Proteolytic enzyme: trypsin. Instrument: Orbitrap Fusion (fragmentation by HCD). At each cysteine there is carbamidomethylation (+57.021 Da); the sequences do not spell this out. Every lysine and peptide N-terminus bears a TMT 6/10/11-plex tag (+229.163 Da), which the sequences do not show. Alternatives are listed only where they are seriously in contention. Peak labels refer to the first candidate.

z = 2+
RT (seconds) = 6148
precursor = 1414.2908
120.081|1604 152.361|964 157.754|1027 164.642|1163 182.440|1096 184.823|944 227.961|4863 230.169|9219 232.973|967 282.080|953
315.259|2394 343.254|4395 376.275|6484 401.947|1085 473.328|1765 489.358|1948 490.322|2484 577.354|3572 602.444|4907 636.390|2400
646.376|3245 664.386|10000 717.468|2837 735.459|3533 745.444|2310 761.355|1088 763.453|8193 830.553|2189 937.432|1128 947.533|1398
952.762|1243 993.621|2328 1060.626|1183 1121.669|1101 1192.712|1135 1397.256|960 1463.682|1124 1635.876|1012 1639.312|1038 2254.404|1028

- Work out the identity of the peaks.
  - 376.275: y1
- 489.358: y2
- 602.444: y3
- 717.468: y4
- 830.553: y5
- 993.621: y6
- 1121.669: y7
- 1192.712: y8
- 343.254: b1
- 490.322: b2
- 577.354: b3
- 664.386: b4
- 763.453: b5
- 947.533: b7
- 1060.626: b8
- 646.376: b4-H2O
- 745.444: b5-H2O
- 315.259: a1
- 636.390: a4
- 735.459: a5
- 120.081: imm. F
- 230.169: cleaved tag

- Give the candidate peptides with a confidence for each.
  IFSSVPSIFGNQEAQYIDLIK (prob. 99%)

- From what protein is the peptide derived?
  FI07923p (Karybeta3, Q9VN44), residues 151 to 171.

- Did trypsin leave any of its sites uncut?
  No site was missed.